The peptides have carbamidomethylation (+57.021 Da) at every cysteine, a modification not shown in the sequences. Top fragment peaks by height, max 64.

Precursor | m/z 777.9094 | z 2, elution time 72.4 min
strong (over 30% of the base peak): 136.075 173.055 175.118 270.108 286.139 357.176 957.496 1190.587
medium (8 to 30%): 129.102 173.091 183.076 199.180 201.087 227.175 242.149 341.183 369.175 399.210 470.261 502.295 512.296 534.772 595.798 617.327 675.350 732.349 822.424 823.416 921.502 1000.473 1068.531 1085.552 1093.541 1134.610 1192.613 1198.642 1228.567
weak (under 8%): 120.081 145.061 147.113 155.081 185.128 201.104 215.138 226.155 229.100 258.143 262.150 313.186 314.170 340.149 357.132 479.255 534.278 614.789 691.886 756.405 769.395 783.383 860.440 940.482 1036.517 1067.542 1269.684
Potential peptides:
  [+43.0058]-ELALQPKDDIVDR - 99%
PTMs: carbamylation on the N-terminus
Elemental formula: C66H111N19O24
Mass error: -0.4 ppm
Intensity explained: 54%
Protein: Glycine--tRNA ligase (GARS1, P41250)
Position in protein: 109-121
Organism: Homo sapiens
Precursor neutral mass: 1553.804 Da
What each peak is:
145.061	a1
173.055	b1
175.118	y1
185.128	int. LA
226.155	int. PK
242.149	int. LQ
258.143	a2
286.139	b2
313.186	int. ALQ
341.183	int. PKD
357.176	b3
470.261	b4
479.255	y8²⁺
502.295	y4
534.278	y9-H2O²⁺
534.772	y9-NH3²⁺
617.327	y5
691.886	y12²⁺
732.349	y6
769.395	p-NH3²⁺
860.440	y7
940.482	y8-NH3
957.496	y8
1067.542	y9-H2O
1068.531	y9-NH3
1085.552	y9
1198.642	y10
1269.684	y11

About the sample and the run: Organism: Homo sapiens. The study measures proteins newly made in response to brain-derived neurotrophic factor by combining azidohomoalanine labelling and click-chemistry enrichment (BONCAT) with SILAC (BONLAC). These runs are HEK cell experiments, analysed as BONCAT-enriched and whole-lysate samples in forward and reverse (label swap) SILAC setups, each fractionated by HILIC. Conditions of this sample: material: cultured cells; fraction: HILIC fraction 10. The enzyme used for digestion was trypsin. Which fragmentation method? HCD.